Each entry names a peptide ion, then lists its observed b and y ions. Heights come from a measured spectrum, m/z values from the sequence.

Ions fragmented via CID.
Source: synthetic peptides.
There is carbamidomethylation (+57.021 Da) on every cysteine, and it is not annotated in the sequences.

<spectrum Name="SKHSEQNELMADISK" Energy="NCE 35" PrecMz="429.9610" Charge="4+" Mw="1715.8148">
<MZ>147.113 147.413 174.118 177.100 190.427 216.134 231.632 233.114 234.145 267.150 271.128 285.138 314.142 332.670 347.229 349.167 351.837 353.193 389.212 395.517 406.188 419.196 440.225 453.734 457.538 462.256 470.710 495.233 501.237 524.244 527.252 533.293 543.935 569.268 592.772 628.290 664.333 685.804 697.326 742.346 777.417 811.369 815.399 940.412</MZ>
<RelativeIntensity>4 4 1 1 1 2 3 2 5 13 2 2 14 27 9 2 27 3 9 20 10 18 1 4 3 23 100 4 3 4 83 56 5 1 38 8 52 4 1 1 3 1 1 1</RelativeIntensity>
<ion>"y1" "b4+++" "y3++" "b3++" "b5+++" "b2" "y4++" "b6+++" "y2" "y5++" "b7+++" "b5++" "b8+++" "y6++" "y3" "b6++" "b9+++" "b3" "y7++" "b10+++" "b7++" "b11+++" "b4" "y8++" "b12+++" "y4" "b8++" "b13+++" "y13+++" "b14+++" "b9++" "y5" "y14+++" "b5" "b10++" "b11++" "y6" "b12++" "b6" "b13++" "y7" "b7" "y14++" "b8"</ion>
</spectrum>

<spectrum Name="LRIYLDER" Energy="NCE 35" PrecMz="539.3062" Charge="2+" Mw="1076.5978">
<MZ>175.119 266.640 270.192 273.674 304.162 330.216 348.172 383.277 387.729 419.188 452.250 482.764 532.273 546.340 659.424 695.336 774.451 808.420 903.493 964.521</MZ>
<RelativeIntensity>13 1 4 1 66 1 1 1 1 3 1 2 4 2 4 6 100 14 23 1</RelativeIntensity>
<ion>"y1" "y4++" "b2" "b4++" "y2" "b5++" "y5++" "b3" "b6++" "y3" "b7++" "y7++" "y4" "b4" "b5" "y5" "b6" "y6" "b7" "y7"</ion>
</spectrum>

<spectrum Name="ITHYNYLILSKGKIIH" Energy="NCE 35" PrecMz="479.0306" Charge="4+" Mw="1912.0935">
<MZ>156.077 176.603 191.626 215.139 232.490 255.674 258.134 261.501 269.161 284.184 299.196 336.890 348.232 352.198 374.585 468.594 509.771 515.261 561.374 567.361 586.682 629.304 642.906 695.456 699.927 702.388 766.435 781.459 782.488 792.367 822.977 849.988 879.519 895.572 900.512 905.452 1008.656 1018.536 1131.620 1218.652</MZ>
<RelativeIntensity>9 1 1 3 1 1 1 1 3 2 6 1 4 3 65 1 14 2 86 100 4 15 7 3 2 1 2 4 10 84 2 1 1 1 1 43 1 6 1 1</RelativeIntensity>
<ion>"y1" "b3++" "y3++" "b2" "y6+++" "y4++" "b4++" "y7+++" "y2" "y5++" "y8+++" "y9+++" "y6++" "b3" "y10+++" "b12+++" "b8++" "b4" "y10++" "y5" "b15+++" "b5" "y11++" "y6" "y12++" "b12++" "b13++" "y13++" "y7" "b6" "b14++" "y14++" "b15++" "y8" "y15++" "b7" "y9" "b8" "b9" "b10"</ion>
</spectrum>

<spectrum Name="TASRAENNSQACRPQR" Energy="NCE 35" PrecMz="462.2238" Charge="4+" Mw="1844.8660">
<MZ>173.092 175.119 186.115 200.619 208.616 239.459 244.135 260.124 263.138 278.669 305.824 308.656 334.835 358.685 365.678 372.849 394.203 400.230 410.863 416.225 422.699 453.878 466.215 482.888 487.262 501.749 515.239 530.244 556.331 558.601 558.770 565.763 582.280 615.791 616.305 645.778 680.313 715.831 716.362 723.829 730.348 772.355 836.384 837.398 844.391 915.458 931.423</MZ>
<RelativeIntensity>5 1 1 1 1 1 1 1 1 1 1 1 1 1 1 1 5 1 1 1 2 28 1 1 1 7 1 2 1 1 100 1 15 2 2 1 1 1 1 1 1 1 1 1 1 1 1</RelativeIntensity>
<ion>"b2" "y1" "y4+++" "y3++" "b4++" "y5+++" "b5++" "b3" "y6+++" "y4++" "y7+++" "b6++" "y8+++" "y5++" "b7++" "y9+++" "y6++" "y3" "y10+++" "b4" "b8++" "y11+++" "b9++" "b13+++" "b5" "y8++" "b14+++" "b10++" "y4" "y14+++" "y9++" "b11++" "y15+++" "y10++" "b6" "b12++" "y11++" "y12++" "y5" "b13++" "b7" "b14++" "b15++" "y14++" "b8" "y7" "b9"</ion>
</spectrum>

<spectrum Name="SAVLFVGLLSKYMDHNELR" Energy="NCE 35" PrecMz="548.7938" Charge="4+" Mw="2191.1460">
<MZ>159.076 175.119 209.126 223.454 258.145 266.148 288.203 305.476 334.677 371.229 392.191 402.529 417.246 431.540 457.711 506.929 518.297 525.936 531.289 539.243 558.345 592.643 603.290 617.366 635.657 668.347 673.352 674.387 702.379 703.348 759.890 762.910 783.374 787.471 788.401 831.440 837.935 900.555 911.469 914.415 952.982 987.587 1009.524 1017.546 1077.478 1115.682 1278.746</MZ>
<RelativeIntensity>22 5 1 2 100 1 20 2 20 47 5 4 13 13 4 23 23 98 50 45 4 5 6 13 4 10 23 7 63 13 6 1 4 4 31 1 20 3 14 1 1 1 1 1 1 1 1</RelativeIntensity>
<ion>"b2" "y1" "y3++" "y5+++" "b3" "y4++" "y2" "y7+++" "y5++" "b4" "y6++" "y9+++" "y3" "y10+++" "y7++" "y12+++" "b5" "y13+++" "y4" "y8++" "b11++" "b16+++" "y9++" "b6" "b17+++" "y5" "b18+++" "b7" "y18+++" "y11++" "y12++" "b14++" "y6" "b8" "y13++" "b15++" "y14++" "b9" "y15++" "y7" "b17++" "b10" "b18++" "y17++" "y8" "b11" "b12"</ion>
</spectrum>

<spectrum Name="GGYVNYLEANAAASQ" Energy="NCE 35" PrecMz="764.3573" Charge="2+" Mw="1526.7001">
<MZ>234.108 278.114 305.146 376.183 377.182 447.220 491.225 561.263 632.300 654.288 767.372 874.427 896.415 967.452 1037.490 1081.495 1151.533 1152.532 1223.569 1250.601 1294.606 1381.638</MZ>
<RelativeIntensity>15 8 16 14 21 26 11 51 100 51 1 84 93 60 34 35 49 50 36 4 71 28</RelativeIntensity>
<ion>"y2" "b3" "y3" "y4" "b4" "y5" "b5" "y6" "y7" "b6" "b7" "y9" "b8" "b9" "y10" "b10" "y11" "b11" "b12" "y12" "b13" "b14"</ion>
</spectrum>

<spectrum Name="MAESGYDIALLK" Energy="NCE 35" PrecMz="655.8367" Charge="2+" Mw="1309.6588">
<MZ>203.085 260.197 332.127 373.281 419.159 444.318 446.761 476.181 490.277 554.798 557.402 590.316 639.244 672.429 754.271 835.492 867.355 892.514 938.392 979.546 1051.476 1108.589 1164.561 1179.626</MZ>
<RelativeIntensity>12 13 24 15 17 24 2 13 2 10 12 8 12 32 7 42 9 64 10 100 17 63 18 19</RelativeIntensity>
<ion>"b2" "y2" "b3" "y3" "b4" "y4" "y8++" "b5" "y9++" "y10++" "y5" "y11++" "b6" "y6" "b7" "y7" "b8" "y8" "b9" "y9" "b10" "y10" "b11" "y11"</ion>
</spectrum>

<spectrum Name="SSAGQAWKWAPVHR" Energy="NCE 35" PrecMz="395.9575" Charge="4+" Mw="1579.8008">
<MZ>156.593 170.105 175.071 175.119 246.108 254.653 255.810 290.172 298.508 303.130 312.178 360.535 383.211 384.214 408.704 411.246 431.188 445.907 447.259 469.570 469.586 502.226 508.299 537.262 540.299 575.817 579.336 585.788 635.322 639.846 668.357 688.305 765.415 816.400 1073.516</MZ>
<RelativeIntensity>1 1 8 8 1 8 1 1 1 1 3 1 2 9 1 1 1 19 1 100 100 22 13 1 2 5 1 1 1 1 2 1 1 1 1</RelativeIntensity>
<ion>"y2++" "y4+++" "b2" "y1" "b3" "y4++" "y6+++" "y5++" "y7+++" "b4" "y2" "y8+++" "y6++" "y9+++" "b8++" "y3" "b5" "y11+++" "y7++" "b13+++" "y12+++" "b6" "y4" "b10++" "y8++" "y9++" "y5" "b11++" "b12++" "y10++" "y11++" "b7" "y6" "b8" "b10"</ion>
</spectrum>

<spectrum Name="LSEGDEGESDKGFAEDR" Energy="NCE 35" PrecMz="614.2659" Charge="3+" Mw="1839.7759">
<MZ>175.119 201.123 245.616 290.146 319.151 330.166 347.661 387.187 411.709 419.188 469.222 490.226 502.214 512.738 574.241 577.260 602.752 605.770 631.257 637.294 670.292 688.278 694.315 711.805 727.805 756.316 817.321 820.837 833.839 864.353 904.353 937.437 1019.380 1024.469 1147.475 1153.512 1204.496 1210.533 1339.576 1351.565 1422.602 1511.625</MZ>
<RelativeIntensity>1 4 1 2 1 1 1 1 2 1 1 4 2 5 1 4 7 7 1 1 7 1 2 1 7 46 1 100 2 54 1 1 1 1 1 1 1 1 1 1 1 1</RelativeIntensity>
<ion>"y1" "b2" "y4++" "y2" "y5++" "b3" "y6++" "b4" "y7++" "y3" "y8++" "y4" "b5" "y9++" "b11++" "y10++" "b12++" "y11++" "b6" "y5" "y12++" "b7" "y6" "b14++" "y13++" "y14++" "b8" "y15++" "b16++" "y16++" "b9" "y8" "b10" "y9" "b11" "y10" "b12" "y11" "y12" "b13" "b14" "y14"</ion>
</spectrum>

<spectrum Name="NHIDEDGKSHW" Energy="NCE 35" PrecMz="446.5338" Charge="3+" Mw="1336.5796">
<MZ>183.100 205.097 215.098 240.614 252.109 279.145 305.135 307.656 342.156 362.648 365.169 365.193 391.159 429.188 429.691 455.207 480.220 487.204 543.746 557.283 567.252 609.263 614.305 724.290 729.331 781.311 858.374 909.406 973.401 996.438</MZ>
<RelativeIntensity>1 12 1 1 19 1 1 100 1 1 25 25 1 39 39 1 14 10 54 2 45 5 2 24 1 1 1 1 1 1</RelativeIntensity>
<ion>"b3++" "y1" "y3++" "b4++" "b2" "y4++" "b5++" "y5++" "y2" "b6++" "y6++" "b3" "b7++" "y3" "y7++" "b8++" "b4" "y8++" "y9++" "y4" "b10++" "b5" "y5" "b6" "y6" "b7" "y7" "b8" "y8" "b9"</ion>
</spectrum>

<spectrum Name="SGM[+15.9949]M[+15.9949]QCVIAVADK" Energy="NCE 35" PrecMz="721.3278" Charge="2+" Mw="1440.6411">
<MZ>262.140 292.096 333.177 358.221 432.245 438.236 439.132 502.266 503.282 567.190 575.783 616.366 649.301 677.812 715.435 727.221 826.289 875.466 939.373 1003.524 1010.410 1109.479 1150.559 1180.516 1295.543</MZ>
<RelativeIntensity>12 3 78 1 27 1 8 1 63 10 3 33 43 10 6 2 15 33 36 14 24 100 16 18 9</RelativeIntensity>
<ion>"y2" "b3" "y3" "y7++" "y4" "y8++" "b4" "y9++" "y5" "b5" "y10++" "y6" "y11++" "y12++" "y7" "b6" "b7" "y8" "b8" "y9" "b9" "b10" "y10" "b11" "b12"</ion>
</spectrum>

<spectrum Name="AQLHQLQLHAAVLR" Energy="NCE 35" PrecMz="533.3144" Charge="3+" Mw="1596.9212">
<MZ>175.119 194.139 200.103 265.176 288.203 313.187 333.706 346.198 387.271 390.248 410.227 450.246 454.277 458.309 510.819 529.346 570.817 574.849 578.305 606.336 643.378 655.870 666.405 691.389 699.920 712.412 779.489 819.447 907.547 932.531 1020.631 1148.690</MZ>
<RelativeIntensity>15 1 18 1 11 7 25 4 11 12 17 15 6 41 23 22 7 25 11 12 86 7 29 16 100 12 9 13 2 12 6 2</RelativeIntensity>
<ion>"y1" "y3++" "b2" "y5++" "y2" "b3" "y6++" "b6++" "y3" "y7++" "b7++" "b4" "y8++" "y4" "y9++" "y5" "b10++" "y10++" "b5" "b11++" "y11++" "b12++" "y6" "b6" "y12++" "b13++" "y7" "b7" "y8" "b8" "y9" "y10"</ion>
</spectrum>

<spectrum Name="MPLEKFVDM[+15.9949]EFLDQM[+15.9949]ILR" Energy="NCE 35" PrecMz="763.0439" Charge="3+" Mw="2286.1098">
<MZ>229.101 288.203 338.694 342.185 396.208 401.287 423.233 452.750 471.227 480.747 526.284 548.323 554.264 599.322 618.786 664.323 676.381 692.320 721.836 746.391 748.862 771.371 791.408 806.375 845.459 870.405 904.492 908.952 943.922 960.486 973.474 1000.464 1030.016 1051.560 1107.521 1180.603 1236.564 1327.638 1383.632 1442.665 1496.716 1611.743 1739.802 1886.837</MZ>
<RelativeIntensity>1 12 3 6 5 14 1 9 4 4 10 19 6 4 30 11 38 63 8 7 54 1 100 38 14 13 75 10 17 8 13 32 33 27 5 7 12 2 10 1 4 2 1 1</RelativeIntensity>
<ion>"b2" "y2" "y5++" "b3" "y6++" "y3" "b7++" "y7++" "b4" "b8++" "y8++" "y4" "b9++" "b5" "b10++" "y10++" "y5" "b11++" "y11++" "b6" "b12++" "y12++" "y6" "b13++" "b7" "b14++" "y7" "y14++" "b15++" "b8" "y15++" "b16++" "y16++" "y8" "b9" "y9" "b10" "y10" "b11" "y11" "b12" "b13" "b14" "b15"</ion>
</spectrum>

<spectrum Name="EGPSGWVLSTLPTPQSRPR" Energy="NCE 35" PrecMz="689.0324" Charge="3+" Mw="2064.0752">
<MZ>214.640 258.156 272.172 284.124 322.185 370.712 371.156 421.236 428.178 428.273 469.762 515.305 526.304 576.828 614.257 620.344 643.363 676.886 713.325 726.420 740.416 819.460 826.409 841.464 847.970 891.487 897.463 913.441 938.517 940.013 945.989 968.524 1014.489 1051.601 1127.573 1152.648 1224.626 1239.680 1325.674</MZ>
<RelativeIntensity>1 2 1 1 1 4 4 1 2 2 29 2 10 10 5 46 3 46 2 100 1 43 5 1 39 8 2 1 2 5 2 3 1 1 1 1 1 1 1</RelativeIntensity>
<ion>"y3++" "y4++" "y2" "b3" "y5++" "y6++" "b4" "y7++" "b5" "y3" "y8++" "y4" "y9++" "y10++" "b6" "y11++" "y5" "y12++" "b7" "y13++" "y6" "y14++" "b8" "y7" "y15++" "y16++" "b17++" "b9" "y8" "y17++" "b18++" "y18++" "b10" "y9" "b11" "y10" "b12" "y11" "b13"</ion>
</spectrum>